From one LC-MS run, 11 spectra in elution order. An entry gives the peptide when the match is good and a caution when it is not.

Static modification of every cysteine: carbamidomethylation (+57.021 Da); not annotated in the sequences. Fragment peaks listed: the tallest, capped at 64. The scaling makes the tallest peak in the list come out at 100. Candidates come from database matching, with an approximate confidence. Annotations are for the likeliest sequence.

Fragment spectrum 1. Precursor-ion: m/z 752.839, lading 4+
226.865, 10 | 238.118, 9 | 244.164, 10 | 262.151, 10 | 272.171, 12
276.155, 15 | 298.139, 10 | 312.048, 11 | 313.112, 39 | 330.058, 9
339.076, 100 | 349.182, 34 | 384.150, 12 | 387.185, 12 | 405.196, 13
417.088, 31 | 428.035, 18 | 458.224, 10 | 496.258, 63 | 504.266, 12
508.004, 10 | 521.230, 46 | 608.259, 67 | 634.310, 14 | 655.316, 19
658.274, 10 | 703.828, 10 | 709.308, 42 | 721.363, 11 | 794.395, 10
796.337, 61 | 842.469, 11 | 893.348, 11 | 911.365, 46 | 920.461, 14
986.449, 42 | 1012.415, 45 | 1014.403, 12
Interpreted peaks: 262.15 = y2, 349.18 = y3, 521.23 = y5, 608.26 = y6, 709.31 = y7, 796.34 = y8, 911.37 = y9, 1012.42 = y10, 794.40 = b7, 893.35 = y9-18, 721.36 = b14-98^2, 298.14 = PAE internal, 387.19 = TSPT internal
First choice: [-17.0265]-QEKPAEKPAET[+79.9663]PVATSPTATDSTSGDSSR - weak, 50%; alternatively [-17.0265]-QEKPAEKPAETPVATS[+79.9663]PTATDSTSGDSSR - very weak, 30%
Same sequence; the site is what is uncertain.

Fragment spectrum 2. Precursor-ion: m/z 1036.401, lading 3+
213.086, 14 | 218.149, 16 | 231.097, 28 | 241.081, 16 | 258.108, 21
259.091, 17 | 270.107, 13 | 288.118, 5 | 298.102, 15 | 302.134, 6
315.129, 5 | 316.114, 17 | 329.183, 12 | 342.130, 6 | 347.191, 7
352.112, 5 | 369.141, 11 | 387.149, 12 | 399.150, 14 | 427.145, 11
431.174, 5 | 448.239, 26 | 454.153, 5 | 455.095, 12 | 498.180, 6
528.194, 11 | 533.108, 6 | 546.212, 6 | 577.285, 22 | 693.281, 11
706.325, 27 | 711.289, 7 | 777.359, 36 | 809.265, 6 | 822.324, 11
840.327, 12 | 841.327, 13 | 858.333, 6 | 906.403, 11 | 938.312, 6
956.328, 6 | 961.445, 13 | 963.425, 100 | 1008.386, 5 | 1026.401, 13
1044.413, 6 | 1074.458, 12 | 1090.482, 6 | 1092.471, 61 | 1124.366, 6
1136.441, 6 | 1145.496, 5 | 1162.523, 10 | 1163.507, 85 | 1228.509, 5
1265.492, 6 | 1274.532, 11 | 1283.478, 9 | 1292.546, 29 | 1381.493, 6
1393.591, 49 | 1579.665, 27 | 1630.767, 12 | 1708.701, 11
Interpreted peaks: 218.15 = y2, 347.19 = y3, 448.24 = y4, 577.29 = y5, 706.33 = y6, 777.36 = y7, 906.40 = y8, 963.43 = y9, 1092.47 = y10, 1163.51 = y11, 1292.55 = y12, 1393.59 = y13, 1579.67 = y15, 1708.70 = y16, 956.33 = b8, 329.18 = y3-18, 1074.46 = y10-18, 1145.50 = y11-18, 1274.53 = y12-18, 809.27 = b7-18, 938.31 = b8-18, 1044.41 = b10-98, 1124.37 = b10-18, 1381.49 = b12-18, 213.09 = ET-18 internal, 231.10 = ET internal, 241.08 = EE-18 internal, 258.11 = EQ internal, 259.09 = EE internal, 270.11 = GET-18 internal, 288.12 = GET internal, 298.10 = EEG-18 internal, 302.13 = TEA internal, 315.13 = GEQ internal, 316.11 = EEG internal, 369.14 = EQE-18 internal, 387.15 = EQE internal, 431.17 = ETEA internal
First choice: EGSS[+79.9663]EKEEGEQEEGETEAEGEAEETEAK - weak, 55%; alternatively EGS[+79.9663]SEKEEGEQEEGETEAEGEAEETEAK - weak, 40%
Same sequence; the site is what is uncertain.

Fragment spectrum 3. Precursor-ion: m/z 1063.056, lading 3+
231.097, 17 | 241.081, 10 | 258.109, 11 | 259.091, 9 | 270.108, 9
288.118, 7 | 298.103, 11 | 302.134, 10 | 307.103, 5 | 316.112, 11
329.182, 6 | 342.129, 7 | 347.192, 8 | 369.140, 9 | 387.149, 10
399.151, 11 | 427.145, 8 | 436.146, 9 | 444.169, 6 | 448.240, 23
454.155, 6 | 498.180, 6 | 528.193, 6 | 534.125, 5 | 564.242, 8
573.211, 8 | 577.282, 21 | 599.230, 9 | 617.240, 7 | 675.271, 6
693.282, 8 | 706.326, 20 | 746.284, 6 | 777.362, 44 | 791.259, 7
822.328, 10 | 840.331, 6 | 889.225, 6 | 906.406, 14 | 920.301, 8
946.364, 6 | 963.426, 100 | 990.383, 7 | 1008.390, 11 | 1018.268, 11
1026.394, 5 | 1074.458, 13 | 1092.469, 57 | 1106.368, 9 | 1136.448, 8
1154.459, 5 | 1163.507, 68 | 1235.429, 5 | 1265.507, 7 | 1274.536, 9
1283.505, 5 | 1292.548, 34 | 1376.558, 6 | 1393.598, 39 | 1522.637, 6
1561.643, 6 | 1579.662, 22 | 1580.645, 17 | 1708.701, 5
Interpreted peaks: 347.19 = y3, 448.24 = y4, 577.28 = y5, 706.33 = y6, 777.36 = y7, 906.41 = y8, 963.43 = y9, 1092.47 = y10, 1163.51 = y11, 1292.55 = y12, 1393.60 = y13, 1522.64 = y14, 1579.66 = y15, 1708.70 = y16, 329.18 = y3-18, 1074.46 = y10-18, 1274.54 = y12-18, 1376.56 = y13-17, 1561.64 = y15-18, 231.10 = ET internal, 241.08 = EE-18 internal, 258.11 = EQ internal, 259.09 = EE internal, 270.11 = GET-18 internal, 288.12 = GET internal, 298.10 = EEG-18 internal, 302.13 = TEA internal, 316.11 = EEG internal, 369.14 = EQE-18 internal, 387.15 = EQE internal, 444.17 = EGEQ internal
First choice: EGS[+79.9663]S[+79.9663]EKEEGEQEEGETEAEGEAEETEAK - very strong, 99%
Modified residues: phosphorylation on S3 and phosphorylation on S4 | Molecular formula: C118H185N31O68P2 | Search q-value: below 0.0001

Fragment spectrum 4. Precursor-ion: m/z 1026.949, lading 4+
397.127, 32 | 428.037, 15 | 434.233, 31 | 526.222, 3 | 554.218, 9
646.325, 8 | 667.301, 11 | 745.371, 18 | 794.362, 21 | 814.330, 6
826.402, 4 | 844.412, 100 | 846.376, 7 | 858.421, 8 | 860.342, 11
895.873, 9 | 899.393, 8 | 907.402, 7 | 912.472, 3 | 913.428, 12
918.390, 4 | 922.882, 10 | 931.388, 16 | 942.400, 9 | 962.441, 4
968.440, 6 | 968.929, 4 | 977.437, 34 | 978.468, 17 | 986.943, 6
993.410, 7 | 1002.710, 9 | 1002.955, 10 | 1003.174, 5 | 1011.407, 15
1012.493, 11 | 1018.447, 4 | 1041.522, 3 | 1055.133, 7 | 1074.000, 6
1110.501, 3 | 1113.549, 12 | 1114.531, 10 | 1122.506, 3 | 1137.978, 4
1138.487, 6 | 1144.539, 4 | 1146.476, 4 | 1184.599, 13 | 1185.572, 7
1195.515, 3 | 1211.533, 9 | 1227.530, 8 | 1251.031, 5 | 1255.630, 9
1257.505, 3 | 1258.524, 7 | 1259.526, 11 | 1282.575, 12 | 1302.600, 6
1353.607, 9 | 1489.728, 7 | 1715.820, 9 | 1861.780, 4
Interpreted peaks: 434.23 = y4, 844.41 = y8, 1011.41 = y9, 1110.50 = y10, 1211.53 = y11, 1282.58 = y12, 1353.61 = y13, 794.36 = y15^2, 907.40 = y17^2, 1122.51 = y21^2, 1055.13 = y30^3, 554.22 = b5, 667.30 = b6, 814.33 = b7, 942.40 = b8, 1257.51 = b11, 860.34 = b15^2, 895.87 = b16^2, 1861.78 = b17, 931.39 = b17^2, 1146.48 = b21^2, 1259.53 = b23^2, 826.40 = y8-18, 913.43 = y9-98, 993.41 = y9-18, 1012.49 = y10-98, 1113.55 = y11-98, 1184.60 = y12-98, 1255.63 = y13-98, 1489.73 = y15-98, 745.37 = y15-98^2, 1715.82 = y17-98, 858.42 = y17-98^2, 1144.54 = y23-98^2, 922.88 = b17-17^2, 1137.98 = b21-17^2, 1251.03 = b23-17^2, 526.22 = a5, 1138.49 = b21-17^2 iso1
First choice: EETGHLM[+15.9949]QAEDTSHHAAPM[+15.9949]SVPEPHAATVS[+79.9663]PPTDGTTR - strong, 90%
Modified residues: oxidation on M7, oxidation on M19 and phosphorylation on S30 | Molecular formula: C166H259N50O66PS2 | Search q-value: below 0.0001

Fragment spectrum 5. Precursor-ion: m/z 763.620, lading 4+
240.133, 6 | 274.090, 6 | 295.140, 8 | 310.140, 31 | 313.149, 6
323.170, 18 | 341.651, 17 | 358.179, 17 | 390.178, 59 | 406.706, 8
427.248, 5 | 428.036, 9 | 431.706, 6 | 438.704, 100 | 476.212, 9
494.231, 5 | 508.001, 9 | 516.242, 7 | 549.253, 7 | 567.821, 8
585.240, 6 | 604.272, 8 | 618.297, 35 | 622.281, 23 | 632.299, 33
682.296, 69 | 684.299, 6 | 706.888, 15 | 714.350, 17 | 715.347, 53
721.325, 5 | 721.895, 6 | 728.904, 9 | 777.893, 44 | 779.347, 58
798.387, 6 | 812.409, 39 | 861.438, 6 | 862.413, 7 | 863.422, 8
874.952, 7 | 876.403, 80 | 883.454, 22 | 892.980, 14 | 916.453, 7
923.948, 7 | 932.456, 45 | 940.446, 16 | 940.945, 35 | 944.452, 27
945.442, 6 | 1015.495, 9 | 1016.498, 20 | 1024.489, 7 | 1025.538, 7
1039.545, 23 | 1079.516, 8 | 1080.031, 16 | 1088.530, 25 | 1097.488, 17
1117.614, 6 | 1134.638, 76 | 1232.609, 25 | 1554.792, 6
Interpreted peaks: 585.24 = y5, 682.30 = y6, 341.65 = y6^2, 779.35 = y7, 390.18 = y7^2, 876.40 = y8, 438.70 = y8^2, 1232.61 = b11, 1554.79 = b14, 777.89 = b14^2, 874.95 = b16^2, 932.46 = b17^2, 1024.49 = b19^2, 1088.53 = b20^2, 618.30 = y6-64, 715.35 = y7-64, 358.18 = y7-64^2, 406.71 = y8-64^2, 1134.64 = b11-98, 567.82 = b11-98^2, 728.90 = b14-98^2, 923.95 = b17-17^2, 1015.50 = b19-18^2, 1039.55 = b20-98^2, 1079.52 = b20-18^2, 295.14 = PSQ-18 internal, 310.14 = PPD internal, 313.15 = PSQ internal, 323.17 = PPQ internal, 622.28 = PPDPSQ internal, 632.30 = PPQPPD internal
First choice: RRATLGPT[+79.9663]PTTPPQPPDPSQPPPGPM[+15.9949]QH - weak, 55%; alternatively RRATLGPTPTT[+79.9663]PPQPPDPSQPPPGPM[+15.9949]QH - very weak, 20%; alternatively RRATLGPTPT[+79.9663]TPPQPPDPSQPPPGPM[+15.9949]QH - very weak, 10%; alternatively RRAT[+79.9663]LGPTPTTPPQPPDPSQPPPGPM[+15.9949]QH - very weak, 5%
Same sequence; the site is what is uncertain.

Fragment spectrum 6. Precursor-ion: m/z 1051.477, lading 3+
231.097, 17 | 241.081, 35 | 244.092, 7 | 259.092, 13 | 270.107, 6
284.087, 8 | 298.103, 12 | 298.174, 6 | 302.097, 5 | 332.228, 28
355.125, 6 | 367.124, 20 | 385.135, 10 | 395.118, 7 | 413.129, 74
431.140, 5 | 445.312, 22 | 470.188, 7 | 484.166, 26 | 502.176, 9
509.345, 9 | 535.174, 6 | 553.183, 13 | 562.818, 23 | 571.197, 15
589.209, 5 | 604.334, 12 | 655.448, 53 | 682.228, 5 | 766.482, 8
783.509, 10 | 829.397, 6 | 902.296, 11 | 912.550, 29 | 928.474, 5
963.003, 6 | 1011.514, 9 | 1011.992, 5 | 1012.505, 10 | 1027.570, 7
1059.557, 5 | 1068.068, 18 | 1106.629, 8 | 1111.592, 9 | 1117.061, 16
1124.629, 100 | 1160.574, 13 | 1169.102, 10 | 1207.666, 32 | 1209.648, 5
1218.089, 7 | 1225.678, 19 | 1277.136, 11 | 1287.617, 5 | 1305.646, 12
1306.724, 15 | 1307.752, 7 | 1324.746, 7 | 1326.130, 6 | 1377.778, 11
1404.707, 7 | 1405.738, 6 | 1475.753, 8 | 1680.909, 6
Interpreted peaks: 332.23 = y3, 445.31 = y4, 655.45 = y6, 783.51 = y7, 912.55 = y8, 1027.57 = y9, 1124.63 = y10, 562.82 = y10^2, 1305.65 = y11, 1404.71 = y12, 1475.75 = y13, 1011.99 = y19^2, 1117.06 = y21^2, 1160.57 = y22^2, 1218.09 = y23^2, 1326.13 = y25^2, 259.09 = b2, 431.14 = b4, 502.18 = b5, 589.21 = b6, 766.48 = y7-17, 1106.63 = y10-18, 1207.67 = y11-98, 1287.62 = y11-18, 604.33 = y11-98^2, 1306.72 = y12-98, 1377.78 = y13-98, 963.00 = y19-98^2, 1068.07 = y21-98^2, 1111.59 = y22-98^2, 1169.10 = y23-98^2, 1277.14 = y25-98^2, 241.08 = b2-18, 298.10 = b3-18, 413.13 = b4-18, 484.17 = b5-18, 571.20 = b6-18, 902.30 = b9-18, 231.10 = a2, 244.09 = GDA internal, 284.09 = EGD-18 internal, 298.17 = SPL internal, 302.10 = EGD internal, 470.19 = PDEQ internal, 509.35 = PILGK internal
First choice: EEGDASEDSPLSSASSQAVT[+79.9663]PDEQPILGKK - very strong, 98%
Modified residues: phosphorylation on T20 | Molecular formula: C127H207N34O57P

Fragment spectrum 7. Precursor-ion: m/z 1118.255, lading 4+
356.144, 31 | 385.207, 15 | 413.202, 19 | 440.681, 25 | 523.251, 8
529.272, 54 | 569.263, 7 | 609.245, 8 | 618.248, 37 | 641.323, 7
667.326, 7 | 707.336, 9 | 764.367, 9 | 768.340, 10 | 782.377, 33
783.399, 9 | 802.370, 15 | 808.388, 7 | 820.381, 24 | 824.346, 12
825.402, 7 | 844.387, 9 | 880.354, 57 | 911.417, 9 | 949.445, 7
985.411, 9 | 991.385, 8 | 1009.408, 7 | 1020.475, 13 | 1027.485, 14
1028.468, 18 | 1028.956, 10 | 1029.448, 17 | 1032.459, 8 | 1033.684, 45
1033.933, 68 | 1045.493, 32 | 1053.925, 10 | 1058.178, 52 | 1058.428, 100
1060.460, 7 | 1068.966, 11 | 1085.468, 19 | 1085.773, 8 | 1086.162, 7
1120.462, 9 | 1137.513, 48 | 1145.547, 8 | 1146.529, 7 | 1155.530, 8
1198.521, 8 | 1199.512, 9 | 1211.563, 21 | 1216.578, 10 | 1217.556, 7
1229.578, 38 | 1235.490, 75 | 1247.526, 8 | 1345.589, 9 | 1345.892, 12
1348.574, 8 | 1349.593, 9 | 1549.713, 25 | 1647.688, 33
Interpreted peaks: 529.27 = y4, 880.35 = y7, 440.68 = y7^2, 1235.49 = y10, 618.25 = y10^2, 1348.57 = y11, 1647.69 = y14, 824.35 = y14^2, 1199.51 = y21^2, 820.38 = b7, 1045.49 = b9, 523.25 = b9^2, 1229.58 = b11, 782.38 = y7-98, 911.42 = y8-98, 991.39 = y8-18, 1137.51 = y10-98, 569.26 = y10-98^2, 609.25 = y10-18^2, 1549.71 = y14-98, 802.37 = b7-18, 1027.49 = b9-18, 1028.47 = b9-17, 1211.56 = b11-18, 356.14 = PEE internal, 413.20 = PSDL internal
First choice: EFQTGKEPQPSPPAQETGYSTLAQSYPSDLPEEPSS[+79.9663]PQER - moderate, 75%; alternatively EFQTGKEPQPSPPAQETGYSTLAQSYPSDLPEEPS[+79.9663]SPQER - very weak, 15%
Same sequence; the site is what is uncertain.

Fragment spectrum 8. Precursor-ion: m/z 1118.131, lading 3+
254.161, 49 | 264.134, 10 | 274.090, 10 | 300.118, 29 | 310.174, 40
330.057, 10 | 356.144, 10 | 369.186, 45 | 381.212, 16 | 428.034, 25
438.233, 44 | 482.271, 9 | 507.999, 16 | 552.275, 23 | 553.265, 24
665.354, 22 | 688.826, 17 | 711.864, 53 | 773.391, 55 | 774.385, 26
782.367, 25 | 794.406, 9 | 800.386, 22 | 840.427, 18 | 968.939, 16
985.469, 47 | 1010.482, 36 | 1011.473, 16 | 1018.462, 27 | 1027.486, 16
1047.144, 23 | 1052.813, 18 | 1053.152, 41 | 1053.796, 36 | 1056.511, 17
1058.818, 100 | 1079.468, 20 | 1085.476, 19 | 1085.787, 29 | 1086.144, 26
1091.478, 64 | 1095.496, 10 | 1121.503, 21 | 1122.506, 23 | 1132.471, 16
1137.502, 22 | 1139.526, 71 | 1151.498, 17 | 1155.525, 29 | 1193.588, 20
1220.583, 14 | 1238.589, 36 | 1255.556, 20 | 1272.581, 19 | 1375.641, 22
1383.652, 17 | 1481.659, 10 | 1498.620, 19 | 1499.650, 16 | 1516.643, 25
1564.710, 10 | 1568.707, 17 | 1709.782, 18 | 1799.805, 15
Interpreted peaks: 310.17 = y2, 381.21 = y3, 438.23 = y4, 552.28 = y5, 665.35 = y6, 794.41 = y7, 1010.48 = y9, 1139.53 = y10, 1238.59 = y11, 1375.64 = y12, 254.16 = b2, 369.19 = b3, 482.27 = b4, 773.39 = b6, 985.47 = b8, 1056.51 = b9, 1272.58 = b11, 1516.64 = b13, 1121.50 = y10-18, 1122.51 = y10-17, 1220.58 = y11-18, 1255.56 = b11-17, 1498.62 = b13-18, 1085.48 = parent-98^3
First choice: RPDIQYPDATDEDIT[+79.9663]S[+79.9663]HVESEELNGAYK - moderate, 75%; alternatively RPDIQYPDATDEDITS[+79.9663]HVES[+79.9663]EELNGAYK - very weak, 15%; alternatively RPDIQYPDATDEDIT[+79.9663]SHVES[+79.9663]EELNGAYK - very weak, 10%
Same sequence; the site is what is uncertain.

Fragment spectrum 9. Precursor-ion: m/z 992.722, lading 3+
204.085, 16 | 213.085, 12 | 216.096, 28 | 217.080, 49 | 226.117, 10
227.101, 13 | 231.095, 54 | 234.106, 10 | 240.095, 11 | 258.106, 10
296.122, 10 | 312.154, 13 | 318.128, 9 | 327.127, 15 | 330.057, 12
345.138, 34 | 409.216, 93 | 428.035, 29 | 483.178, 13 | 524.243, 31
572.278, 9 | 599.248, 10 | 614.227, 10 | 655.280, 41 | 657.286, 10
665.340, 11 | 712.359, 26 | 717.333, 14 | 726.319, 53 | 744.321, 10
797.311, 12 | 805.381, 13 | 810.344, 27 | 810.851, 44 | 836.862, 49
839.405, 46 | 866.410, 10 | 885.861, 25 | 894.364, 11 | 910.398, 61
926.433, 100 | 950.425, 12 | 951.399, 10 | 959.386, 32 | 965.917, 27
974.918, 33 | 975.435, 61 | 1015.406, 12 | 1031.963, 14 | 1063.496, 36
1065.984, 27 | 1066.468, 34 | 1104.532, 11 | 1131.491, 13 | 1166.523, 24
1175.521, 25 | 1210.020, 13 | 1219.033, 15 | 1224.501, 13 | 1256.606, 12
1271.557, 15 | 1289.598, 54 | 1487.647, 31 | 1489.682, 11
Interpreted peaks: 409.22 = y3, 524.24 = y4, 655.28 = y5, 726.32 = y6, 839.41 = y7, 926.43 = y8, 1063.50 = y9, 1289.60 = y11, 885.86 = y15^2, 959.39 = y16^2, 217.08 = b2, 345.14 = b3, 1175.52 = y10-17, 1271.56 = y11-18, 1487.65 = y13-98, 744.32 = y13-98^2, 836.86 = y15-98^2, 910.40 = y16-98^2, 974.92 = y17-98^2, 1015.41 = y17-17^2, 327.13 = b3-18, 216.10 = QS internal, 227.10 = PE internal, 240.10 = EQ-18 internal, 258.11 = EQ internal
First choice: SEQSS[+79.9663]MSIEFGQES[+79.9663]PEHSLAMDFSR - weak, 40%; alternatively SEQSSMS[+79.9663]IEFGQES[+79.9663]PEHSLAMDFSR - very weak, 30%; alternatively SEQS[+79.9663]SMSIEFGQES[+79.9663]PEHSLAMDFSR - very weak, 25%
Same sequence; the site is what is uncertain.

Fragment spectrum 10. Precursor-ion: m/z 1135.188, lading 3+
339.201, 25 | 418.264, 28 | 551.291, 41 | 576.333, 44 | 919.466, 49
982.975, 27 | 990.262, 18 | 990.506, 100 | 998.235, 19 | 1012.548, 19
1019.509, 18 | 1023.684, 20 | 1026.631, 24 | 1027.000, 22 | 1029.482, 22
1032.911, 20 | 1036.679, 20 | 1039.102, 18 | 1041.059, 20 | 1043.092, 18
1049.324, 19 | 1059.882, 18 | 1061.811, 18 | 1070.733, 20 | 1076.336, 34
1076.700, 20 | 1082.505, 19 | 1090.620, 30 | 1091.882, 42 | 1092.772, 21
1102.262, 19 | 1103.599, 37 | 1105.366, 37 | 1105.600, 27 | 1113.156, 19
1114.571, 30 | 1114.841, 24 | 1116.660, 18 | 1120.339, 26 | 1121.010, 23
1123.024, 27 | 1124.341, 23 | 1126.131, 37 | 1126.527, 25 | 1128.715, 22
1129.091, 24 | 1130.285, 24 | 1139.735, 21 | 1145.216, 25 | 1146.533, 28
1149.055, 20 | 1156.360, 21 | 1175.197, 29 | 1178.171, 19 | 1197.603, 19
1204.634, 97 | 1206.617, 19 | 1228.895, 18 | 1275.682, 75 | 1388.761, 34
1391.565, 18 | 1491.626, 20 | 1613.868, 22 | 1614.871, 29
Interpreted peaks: 418.26 = y4, 576.33 = y6, 919.47 = y9, 990.51 = y10, 1103.60 = y11, 1204.63 = y12, 1275.68 = y13, 1388.76 = y14, 1613.87 = y16, 1121.01 = y21^2, 551.29 = b5, 1391.57 = b13-18, 1491.63 = b14-17, 339.20 = PQL internal, 1614.87 = y16 iso1
First choice: HLSNVSS[+79.9663]TGSIDMVDS[+79.9663]PQLATLADEVSASLAK - very weak, 20%; alternatively HLSNVS[+79.9663]STGSIDMVDS[+79.9663]PQLATLADEVSASLAK - very weak, 15%; alternatively HLSNVSSTGS[+79.9663]IDMVDS[+79.9663]PQLATLADEVSASLAK - very weak, 15%; alternatively HLSNVSST[+79.9663]GSIDMVDS[+79.9663]PQLATLADEVSASLAK - very weak, 10%
Same sequence; the site is what is uncertain.

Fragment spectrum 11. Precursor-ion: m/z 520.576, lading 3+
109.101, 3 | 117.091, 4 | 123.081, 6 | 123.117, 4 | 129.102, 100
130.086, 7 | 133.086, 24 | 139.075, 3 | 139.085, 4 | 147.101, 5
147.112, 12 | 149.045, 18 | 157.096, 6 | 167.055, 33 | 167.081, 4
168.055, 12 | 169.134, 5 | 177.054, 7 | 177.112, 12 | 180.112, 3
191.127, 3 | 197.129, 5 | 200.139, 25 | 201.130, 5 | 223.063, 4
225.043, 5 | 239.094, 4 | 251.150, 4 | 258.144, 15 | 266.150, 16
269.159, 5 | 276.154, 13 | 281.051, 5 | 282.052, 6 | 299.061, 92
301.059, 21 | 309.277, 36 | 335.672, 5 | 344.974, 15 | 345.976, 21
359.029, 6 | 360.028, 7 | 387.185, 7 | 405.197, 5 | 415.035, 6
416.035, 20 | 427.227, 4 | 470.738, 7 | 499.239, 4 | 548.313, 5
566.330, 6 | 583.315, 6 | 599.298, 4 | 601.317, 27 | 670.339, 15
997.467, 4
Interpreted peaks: 147.11 = y1, 276.15 = y2, 405.20 = y3, 601.32 = y5, 200.14 = b2, 129.10 = y1-18, 130.09 = y1-17, 258.14 = y2-18, 387.19 = y3-18, 670.34 = y6-98, 335.67 = y6-98^2, 269.16 = b3-98, 566.33 = b6-98
First choice: AKS[+79.9663]PVTKS[+79.9663]PVEEK - very strong, 99%
Modified residues: phosphorylation on S3 and phosphorylation on S8 | Molecular formula: C61H108N16O27P2

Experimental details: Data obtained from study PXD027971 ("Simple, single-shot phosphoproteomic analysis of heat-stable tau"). Organisms in this study: Macaca mulatta and Rattus norvegicus. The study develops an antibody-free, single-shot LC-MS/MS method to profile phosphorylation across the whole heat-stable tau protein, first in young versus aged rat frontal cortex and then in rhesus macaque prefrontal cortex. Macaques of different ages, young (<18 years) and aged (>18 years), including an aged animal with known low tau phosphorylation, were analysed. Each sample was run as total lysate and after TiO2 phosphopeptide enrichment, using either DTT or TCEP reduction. Protease: trypsin. Spectra from Q Exactive.